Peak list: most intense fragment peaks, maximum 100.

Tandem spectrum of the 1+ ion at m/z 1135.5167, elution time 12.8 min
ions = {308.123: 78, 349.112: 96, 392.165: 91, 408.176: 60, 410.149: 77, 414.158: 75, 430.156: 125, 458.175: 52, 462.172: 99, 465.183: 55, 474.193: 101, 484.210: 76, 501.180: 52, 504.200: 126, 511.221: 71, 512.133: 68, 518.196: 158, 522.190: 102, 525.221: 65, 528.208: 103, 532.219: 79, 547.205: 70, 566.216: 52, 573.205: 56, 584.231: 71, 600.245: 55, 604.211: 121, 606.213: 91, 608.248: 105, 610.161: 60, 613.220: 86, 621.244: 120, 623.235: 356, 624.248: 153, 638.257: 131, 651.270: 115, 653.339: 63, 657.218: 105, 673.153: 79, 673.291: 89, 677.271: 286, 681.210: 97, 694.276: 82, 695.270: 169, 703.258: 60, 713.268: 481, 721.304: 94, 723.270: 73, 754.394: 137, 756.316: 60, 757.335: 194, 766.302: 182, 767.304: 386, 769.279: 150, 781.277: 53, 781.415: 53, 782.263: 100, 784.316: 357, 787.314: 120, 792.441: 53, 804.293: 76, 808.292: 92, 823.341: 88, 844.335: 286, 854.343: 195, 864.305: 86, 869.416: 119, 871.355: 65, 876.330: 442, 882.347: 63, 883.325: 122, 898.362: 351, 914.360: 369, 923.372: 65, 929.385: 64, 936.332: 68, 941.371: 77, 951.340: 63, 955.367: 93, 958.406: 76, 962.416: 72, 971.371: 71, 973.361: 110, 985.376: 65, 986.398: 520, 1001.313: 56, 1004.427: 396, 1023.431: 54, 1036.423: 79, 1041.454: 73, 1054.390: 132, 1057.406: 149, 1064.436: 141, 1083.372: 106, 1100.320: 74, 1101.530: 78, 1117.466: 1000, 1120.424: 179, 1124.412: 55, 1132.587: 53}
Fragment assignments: 653.34 y5 | 754.39 y6 | 869.42 y7 | 584.23 b5 | 713.27 b6 | 876.33 b7 | 1004.43 b8 | 566.22 b5-H2O | 986.40 b8-H2O
First choice: EHDTTEYKL (0.99)
Modifications: none
Chemical formula: C49H74N12O19
Calculated mass: 1134.5193 Da
Bond coverage: 7 of 8
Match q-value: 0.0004
Species: Homo sapiens
Residues whose order the peaks leave open: E1-H2

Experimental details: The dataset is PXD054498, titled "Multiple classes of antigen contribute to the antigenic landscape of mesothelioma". The sample was taken from Homo sapiens. The sample: material: pleural effusion cells; clinical group: epithelioid malignant pleural mesothelioma; extract: HLA class I peptides (W6/32 immunoprecipitation). Measurement was carried out with no protease digestion. Mass spectrometer used: Bruker Daltonics timsTOF series.